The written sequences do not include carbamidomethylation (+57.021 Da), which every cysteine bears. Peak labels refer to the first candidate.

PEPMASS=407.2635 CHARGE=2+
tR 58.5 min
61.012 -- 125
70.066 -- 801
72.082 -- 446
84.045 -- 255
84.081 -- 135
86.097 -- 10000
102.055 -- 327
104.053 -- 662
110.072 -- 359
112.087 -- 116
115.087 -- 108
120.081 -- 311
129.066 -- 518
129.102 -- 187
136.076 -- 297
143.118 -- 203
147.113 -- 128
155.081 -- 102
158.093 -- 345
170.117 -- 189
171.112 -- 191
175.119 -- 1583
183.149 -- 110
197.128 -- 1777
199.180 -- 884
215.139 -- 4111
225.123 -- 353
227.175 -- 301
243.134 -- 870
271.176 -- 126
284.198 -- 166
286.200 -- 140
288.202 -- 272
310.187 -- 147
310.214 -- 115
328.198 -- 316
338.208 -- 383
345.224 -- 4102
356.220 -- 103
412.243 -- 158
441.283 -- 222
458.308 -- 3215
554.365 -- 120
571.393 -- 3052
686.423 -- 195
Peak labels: [(84.045, "Imm-E-H2O"), (86.097, "Imm-L/I"), (102.055, "a1"), (112.087, "Imm-R-NH3"), (143.118, "int LG-CO"), (158.093, "y1-NH3"), (171.112, "int LG"), (175.119, "y1"), (199.180, "int IL-CO"), (215.139, "a2"), (225.123, "b2-H2O"), (227.175, "int IL"), (243.134, "b2"), (271.176, "y2-NH3"), (284.198, "int LLG"), (286.200, "y5 2+"), (288.202, "y2"), (328.198, "y3-NH3"), (338.208, "b3-H2O"), (345.224, "y3"), (356.220, "b3"), (441.283, "y4-NH3"), (458.308, "y4"), (554.365, "y5-NH3"), (571.393, "y5")]
Matches:
* EILLGLR 99%
Molecular formula: C37H68N10O10
Calculated mass: 812.5120 Da
Precursor mass error: +0.6 ppm
Share of listed intensity explained: 82%
Cleavages seen: 5 of 6
Protein: 3-isopropylmalate dehydrogenase (MXAN_1283, Q1DCT3)
Position in protein: 87-93
Species: Myxococcus xanthus
Precursor neutral mass: 812.512 Da
Order taken from the database: E1-I2

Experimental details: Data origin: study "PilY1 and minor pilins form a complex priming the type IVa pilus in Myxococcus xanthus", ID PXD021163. The material is from Myxococcus xanthus DK 1622. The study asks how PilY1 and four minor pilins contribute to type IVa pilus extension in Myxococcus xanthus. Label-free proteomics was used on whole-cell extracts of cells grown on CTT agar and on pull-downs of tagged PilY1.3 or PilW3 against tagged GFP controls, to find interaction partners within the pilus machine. Experimental condition: strain: DK1622 derivative. Protease: trypsin. Measurements were performed with Q Exactive as the instrument.